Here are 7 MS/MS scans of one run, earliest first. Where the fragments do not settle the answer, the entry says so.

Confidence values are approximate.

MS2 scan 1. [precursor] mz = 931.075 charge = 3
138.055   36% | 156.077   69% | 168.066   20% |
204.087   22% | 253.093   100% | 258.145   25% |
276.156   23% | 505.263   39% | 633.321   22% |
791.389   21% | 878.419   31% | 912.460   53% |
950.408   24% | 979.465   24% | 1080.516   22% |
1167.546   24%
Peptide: HN(deam)GGKTEHLASC(cam)SEDSTTSSAQTQEK (good, 90%)
What each peak is: y_2 at 276.16; y_4 at 505.26; y_5 at 633.32; y_7 at 791.39; y_8 at 878.42; y_9 at 979.47; y_10 at 1080.52; y_11 at 1167.55; b_2 at 253.09; y_2-H2O at 258.15

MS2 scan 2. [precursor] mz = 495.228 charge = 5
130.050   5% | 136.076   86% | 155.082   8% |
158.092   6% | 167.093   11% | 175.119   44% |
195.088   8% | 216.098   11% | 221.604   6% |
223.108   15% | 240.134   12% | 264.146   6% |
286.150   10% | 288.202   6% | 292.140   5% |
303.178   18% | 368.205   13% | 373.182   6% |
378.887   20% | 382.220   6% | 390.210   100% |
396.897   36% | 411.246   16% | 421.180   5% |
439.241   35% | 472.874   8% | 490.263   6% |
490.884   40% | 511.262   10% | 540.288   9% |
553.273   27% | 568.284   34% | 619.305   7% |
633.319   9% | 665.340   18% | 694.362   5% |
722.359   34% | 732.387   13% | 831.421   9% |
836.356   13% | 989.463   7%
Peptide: (cam)-RPGAEPGHEGSTGHSYNQYSQR (tentative, 40%)
What each peak is: y_1 at 175.12; y_2 at 303.18; y_3 at 390.21; y_4 at 553.27; b_3 at 368.21; b_4 at 439.24; b_5 at 568.28; b_6 at 665.34; b_7 at 722.36; y_1-NH3 at 158.09; y_2-NH3 at 286.15; y_3-NH3 at 373.18; a_4 at 411.25; a_5 at 540.29; a_7 at 694.36; internal PG at 155.08; internal GH-CO at 167.09; internal GH at 195.09; internal SQ at 216.10; internal PGH at 292.14; internal EPGH at 421.18; imm(Y) at 136.08

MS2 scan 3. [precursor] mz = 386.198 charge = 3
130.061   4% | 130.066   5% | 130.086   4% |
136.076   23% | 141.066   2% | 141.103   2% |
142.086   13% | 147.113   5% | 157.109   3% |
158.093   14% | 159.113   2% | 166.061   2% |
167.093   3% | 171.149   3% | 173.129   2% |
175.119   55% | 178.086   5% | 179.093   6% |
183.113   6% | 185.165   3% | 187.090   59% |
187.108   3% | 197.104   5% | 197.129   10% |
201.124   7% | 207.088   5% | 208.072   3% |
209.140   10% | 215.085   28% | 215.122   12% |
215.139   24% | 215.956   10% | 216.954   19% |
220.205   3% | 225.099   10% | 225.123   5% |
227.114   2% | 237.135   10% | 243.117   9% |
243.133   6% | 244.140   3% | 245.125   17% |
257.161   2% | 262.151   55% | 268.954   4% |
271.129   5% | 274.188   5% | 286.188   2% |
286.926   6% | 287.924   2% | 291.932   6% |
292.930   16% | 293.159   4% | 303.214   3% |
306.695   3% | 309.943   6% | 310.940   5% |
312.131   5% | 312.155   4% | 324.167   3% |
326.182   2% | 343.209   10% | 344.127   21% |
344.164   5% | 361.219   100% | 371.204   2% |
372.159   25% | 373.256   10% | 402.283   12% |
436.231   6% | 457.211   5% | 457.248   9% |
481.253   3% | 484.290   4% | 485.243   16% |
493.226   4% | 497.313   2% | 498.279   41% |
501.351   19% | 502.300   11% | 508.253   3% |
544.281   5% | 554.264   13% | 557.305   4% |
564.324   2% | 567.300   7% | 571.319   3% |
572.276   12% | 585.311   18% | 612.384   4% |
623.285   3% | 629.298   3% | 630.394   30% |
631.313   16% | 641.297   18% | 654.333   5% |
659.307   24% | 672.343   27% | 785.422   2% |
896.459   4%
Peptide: M(ox)LE(-h2o)LSSHVSR (fair, 75%)
What each peak is: y_1 at 175.12; y_2 at 262.15; y_3 at 361.22; y_4 at 498.28; y_5 at 585.31; y_5²⁺ at 293.16; y_6 at 672.34; y_7 at 785.42; y_8 at 896.46; b_3 at 372.16; b_4 at 485.24; b_5 at 572.28; b_6 at 659.31; y_1-H2O at 157.11; y_1-NH3 at 158.09; y_2-H2O at 244.14; y_2-NH3 at 245.13; y_3-H2O at 343.21; y_4-NH3 at 481.25; y_5-H2O at 567.30; y_6-H2O at 654.33; b_2-CH4SO at 197.13; b_2-H2O at 243.12; b_5-H2O at 554.26; b_6-H2O at 641.30; a_3 at 344.16; a_4 at 457.25; a_5 at 544.28; a_6 at 631.31; internal VS-CO at 159.11; internal LS-CO at 173.13; internal LS-H2O at 183.11; internal VS at 187.11; internal SH-CO at 197.10; internal LS at 201.12; internal SH-H2O at 207.09; internal HV-CO at 209.14; internal SH at 225.10; internal LE(-h2o) at 225.12; internal HV at 237.14; internal SSH at 312.13; internal E(-h2o)LS at 312.16; internal SHV at 324.17

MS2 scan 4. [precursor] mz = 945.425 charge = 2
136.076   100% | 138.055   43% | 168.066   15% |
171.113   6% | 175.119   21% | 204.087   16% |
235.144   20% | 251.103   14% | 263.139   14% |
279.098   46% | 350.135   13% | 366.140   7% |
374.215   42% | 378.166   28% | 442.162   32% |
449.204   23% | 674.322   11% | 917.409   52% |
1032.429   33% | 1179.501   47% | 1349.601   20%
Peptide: YDYVAVFN(deam)GGEANDAQR (good, 90%)
What each peak is: y_1 at 175.12; y_3 at 374.22; y_6 at 674.32; y_9 at 917.41; y_10 at 1032.43; y_11 at 1179.50; y_13 at 1349.60; b_2 at 279.10; b_3 at 442.16; a_2 at 251.10; internal VA at 171.11; internal YV-CO at 235.14; internal YV at 263.14; internal DYV at 378.17; internal DYVA at 449.20; imm(Y) at 136.08

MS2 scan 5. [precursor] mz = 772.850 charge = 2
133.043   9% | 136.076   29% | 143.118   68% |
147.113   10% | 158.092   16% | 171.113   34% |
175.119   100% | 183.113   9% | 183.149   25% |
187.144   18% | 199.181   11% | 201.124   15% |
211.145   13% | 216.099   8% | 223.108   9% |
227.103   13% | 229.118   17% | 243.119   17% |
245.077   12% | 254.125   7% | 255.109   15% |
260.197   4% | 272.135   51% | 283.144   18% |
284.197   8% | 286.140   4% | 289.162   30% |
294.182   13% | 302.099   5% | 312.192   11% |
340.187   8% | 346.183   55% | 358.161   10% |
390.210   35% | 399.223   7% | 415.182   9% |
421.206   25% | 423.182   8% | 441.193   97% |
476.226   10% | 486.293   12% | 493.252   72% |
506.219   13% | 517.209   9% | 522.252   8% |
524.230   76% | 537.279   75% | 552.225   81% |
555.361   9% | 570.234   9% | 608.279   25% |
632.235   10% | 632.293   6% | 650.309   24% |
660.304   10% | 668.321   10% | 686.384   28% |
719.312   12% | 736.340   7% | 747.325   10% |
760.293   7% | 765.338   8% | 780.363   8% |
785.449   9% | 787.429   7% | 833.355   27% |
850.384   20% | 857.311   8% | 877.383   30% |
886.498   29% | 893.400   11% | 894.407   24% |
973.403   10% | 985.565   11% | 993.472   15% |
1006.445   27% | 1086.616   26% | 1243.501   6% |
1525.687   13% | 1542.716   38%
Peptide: GLIDEVNQDFTNR with an aluminium ion in place of three protons (+23.958 Da) (unlocalised) (good, 90%)
What each peak is: y_1 at 175.12; y_2 at 289.16; y_3 at 390.21; y_4 at 537.28; y_6 at 780.36; y_7 at 894.41; y_8 at 993.47; b_2 at 171.11; b_3 at 284.20; b_4 at 423.18; b_5 at 552.23; b_7 at 765.34; b_8 at 893.40; y_1-NH3 at 158.09; y_2-NH3 at 272.14; y_7-NH3 at 877.38; y_10-H2O at 1243.50; b_7-H2O at 747.33; a_2 at 143.12; a_5 at 524.23

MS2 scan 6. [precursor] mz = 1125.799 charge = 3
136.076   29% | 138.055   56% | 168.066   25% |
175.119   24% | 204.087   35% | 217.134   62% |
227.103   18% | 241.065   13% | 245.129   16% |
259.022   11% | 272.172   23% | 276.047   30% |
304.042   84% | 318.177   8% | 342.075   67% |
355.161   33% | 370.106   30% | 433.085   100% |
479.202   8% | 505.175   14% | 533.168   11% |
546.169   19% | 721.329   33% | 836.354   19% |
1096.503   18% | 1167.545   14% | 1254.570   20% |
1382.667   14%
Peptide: C(pyrocam)C(cam)ELPFPEQAC(cam)C(cam)AEEEKSAFIDELC(cam)GSR (tentative, 40%)
What each peak is: y_1 at 175.12; y_4 at 479.20; y_6 at 721.33; y_7 at 836.35; y_9 at 1096.50; y_10 at 1167.55; y_11 at 1254.57; y_12 at 1382.67; b_2 at 304.04; b_3 at 433.09; b_4 at 546.17; a_2 at 276.05; internal PF-CO at 217.13; internal PE at 227.10; internal PF at 245.13; internal PEQ at 355.16

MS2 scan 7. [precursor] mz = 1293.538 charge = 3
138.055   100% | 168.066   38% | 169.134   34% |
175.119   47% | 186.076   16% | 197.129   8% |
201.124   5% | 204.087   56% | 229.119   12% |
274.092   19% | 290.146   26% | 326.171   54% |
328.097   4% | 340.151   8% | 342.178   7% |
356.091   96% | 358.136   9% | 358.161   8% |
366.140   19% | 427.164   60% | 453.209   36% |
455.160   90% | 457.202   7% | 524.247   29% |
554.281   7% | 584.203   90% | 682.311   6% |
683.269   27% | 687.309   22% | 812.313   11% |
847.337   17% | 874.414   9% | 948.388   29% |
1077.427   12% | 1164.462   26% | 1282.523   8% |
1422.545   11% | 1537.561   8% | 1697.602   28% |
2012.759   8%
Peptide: C(pyrocam)DPVEVELDNQVVTASQSNIC(cam)DEESETC(cam)YAYDR (fair, 70%)
What each peak is: y_1 at 175.12; y_2 at 290.15; y_3 at 453.21; y_4 at 524.25; y_5 at 687.31; y_6 at 847.34; y_7 at 948.39; y_8 at 1077.43; y_9 at 1164.46; y_11 at 1422.55; y_12 at 1537.56; y_13 at 1697.60; b_3 at 356.09; b_4 at 455.16; b_5 at 584.20; b_6 at 683.27; b_7 at 812.31; b_11 at 1282.52; a_3 at 328.10; a_4 at 427.16; internal PV-CO at 169.13; internal PV at 197.13; internal VT at 201.12; internal VE at 229.12; internal PVE at 326.17; internal EVE-H2O at 340.15; internal NQV at 342.18; internal DNQ at 358.14; internal EVE at 358.16; internal DNQV at 457.20; internal PVEVE at 554.28

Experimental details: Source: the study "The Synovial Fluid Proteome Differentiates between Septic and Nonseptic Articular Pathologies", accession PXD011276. In terms of species, the sample is from Equus caballus. The study profiles the equine synovial fluid proteome to find protein markers that separate septic from non-septic joint disease, and osteoarthritis from osteochondrosis. Synovial fluid from clinically diagnosed horses and from healthy abattoir joints was compared by label-free quantitative proteomics. The runs here cover the healthy, osteoarthritis and osteochondrosis groups. Recorded for this sample: material: synovial fluid; health: osteochondrosis; extract: ProteoMiner low-abundance protein enrichment, on-bead tryptic digest. Protease used: trypsin. Instrument | Q Exactive.